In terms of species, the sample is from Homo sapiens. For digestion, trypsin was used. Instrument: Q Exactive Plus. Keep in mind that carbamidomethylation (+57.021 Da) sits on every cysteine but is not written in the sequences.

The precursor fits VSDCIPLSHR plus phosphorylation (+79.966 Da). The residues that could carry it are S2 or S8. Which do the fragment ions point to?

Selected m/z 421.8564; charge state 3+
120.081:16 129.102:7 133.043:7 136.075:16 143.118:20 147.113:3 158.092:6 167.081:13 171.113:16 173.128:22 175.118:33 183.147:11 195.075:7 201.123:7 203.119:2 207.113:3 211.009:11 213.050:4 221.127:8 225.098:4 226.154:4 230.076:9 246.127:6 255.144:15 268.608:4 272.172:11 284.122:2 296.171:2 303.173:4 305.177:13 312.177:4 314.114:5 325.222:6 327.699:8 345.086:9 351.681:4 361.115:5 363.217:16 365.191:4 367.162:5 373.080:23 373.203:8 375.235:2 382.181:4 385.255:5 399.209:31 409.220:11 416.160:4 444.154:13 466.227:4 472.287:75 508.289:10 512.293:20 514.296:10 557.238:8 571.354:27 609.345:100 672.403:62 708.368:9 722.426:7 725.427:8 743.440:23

What is seen for y_3 at 399.209, y_4 at 512.293 and y_5 at 609.345 fits S2 and does not fit S8. The modification is on S2: VS[+79.9663]DCIPLSHR.

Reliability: 99%
Ions assigned: y_1 (175.118), y_2 (312.177), y_3 (399.209), y_4 (512.293), y_5 (609.345), y_5 2+ (305.177), y_6 (722.426), y_1-NH3 (158.092), y_3-NH3 (382.181), y_5-H2O 2+ (296.171), b_3-H3PO4 (284.122), b_4-H3PO4 (444.154), b_5-H3PO4 (557.238), immonium C(cam) (133.043)